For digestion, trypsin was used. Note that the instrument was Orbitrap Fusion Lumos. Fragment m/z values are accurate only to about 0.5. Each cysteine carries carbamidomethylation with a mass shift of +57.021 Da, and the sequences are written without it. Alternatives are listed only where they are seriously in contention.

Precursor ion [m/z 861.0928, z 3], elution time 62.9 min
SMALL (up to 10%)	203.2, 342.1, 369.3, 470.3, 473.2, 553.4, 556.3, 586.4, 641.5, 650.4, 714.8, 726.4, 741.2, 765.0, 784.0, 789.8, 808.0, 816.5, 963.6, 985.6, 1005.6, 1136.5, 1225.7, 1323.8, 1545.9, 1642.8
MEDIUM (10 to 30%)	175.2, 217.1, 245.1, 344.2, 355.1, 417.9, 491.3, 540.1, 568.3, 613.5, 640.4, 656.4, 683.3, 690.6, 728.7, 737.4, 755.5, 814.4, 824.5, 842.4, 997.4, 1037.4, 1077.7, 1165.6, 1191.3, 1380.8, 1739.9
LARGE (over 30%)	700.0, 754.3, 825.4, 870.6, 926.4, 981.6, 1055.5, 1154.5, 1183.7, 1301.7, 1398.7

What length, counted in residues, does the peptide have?
Length: 23 residues.

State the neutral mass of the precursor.
It is 2580.257 Da, since (m/z − 1.00728) × 3 gives that value.

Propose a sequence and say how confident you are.
AMPEKVVSPPFPFVETAADTYER - 0.99

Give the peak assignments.
1055.5: y9
1398.7: y12
1154.5: y10
1183.7: b11
926.4: y8
825.4: y7
870.6: y15++
754.3: y6
700.0: y12++
1301.7: y11
842.4: b8
568.3: y4
683.3: y5
1165.6: b11-H2O
175.2: y1
737.4: b7-H2O
814.4: a8
656.4: b6
1739.9: y15
824.5: b8-H2O
1136.5: y10-H2O
963.6: y17++
1545.9: y13
1642.8: y14
203.2: b2
470.3: b9++
342.1: y5++

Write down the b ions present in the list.
b2, b6, b8, b9 and b11.